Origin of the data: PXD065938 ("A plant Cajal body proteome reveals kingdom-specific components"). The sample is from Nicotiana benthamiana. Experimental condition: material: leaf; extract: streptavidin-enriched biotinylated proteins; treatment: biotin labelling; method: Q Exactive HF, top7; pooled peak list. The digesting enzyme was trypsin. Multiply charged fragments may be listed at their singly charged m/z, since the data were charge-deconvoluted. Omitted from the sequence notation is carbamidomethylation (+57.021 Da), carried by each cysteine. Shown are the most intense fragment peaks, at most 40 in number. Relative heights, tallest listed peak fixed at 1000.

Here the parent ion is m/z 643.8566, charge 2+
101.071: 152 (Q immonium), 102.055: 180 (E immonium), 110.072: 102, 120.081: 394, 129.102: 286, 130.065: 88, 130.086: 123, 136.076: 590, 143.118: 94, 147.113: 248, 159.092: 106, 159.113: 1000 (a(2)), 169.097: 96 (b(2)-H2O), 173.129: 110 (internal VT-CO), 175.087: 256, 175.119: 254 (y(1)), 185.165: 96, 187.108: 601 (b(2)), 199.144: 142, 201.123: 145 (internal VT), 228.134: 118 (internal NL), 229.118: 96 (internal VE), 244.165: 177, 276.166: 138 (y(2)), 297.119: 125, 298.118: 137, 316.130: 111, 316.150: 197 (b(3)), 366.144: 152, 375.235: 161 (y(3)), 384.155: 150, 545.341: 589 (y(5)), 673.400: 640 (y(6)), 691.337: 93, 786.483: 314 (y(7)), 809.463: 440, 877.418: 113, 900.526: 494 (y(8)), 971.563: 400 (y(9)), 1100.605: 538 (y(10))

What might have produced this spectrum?
SVEANLQGLVTR - 0.99

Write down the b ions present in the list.
b2 and b3.

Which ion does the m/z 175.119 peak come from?
m/z 175.119 is identified as y(1), representing the last residue (R), charge 1+.

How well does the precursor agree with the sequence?
The calculated m/z is 643.8568, so the error is -0.3 ppm.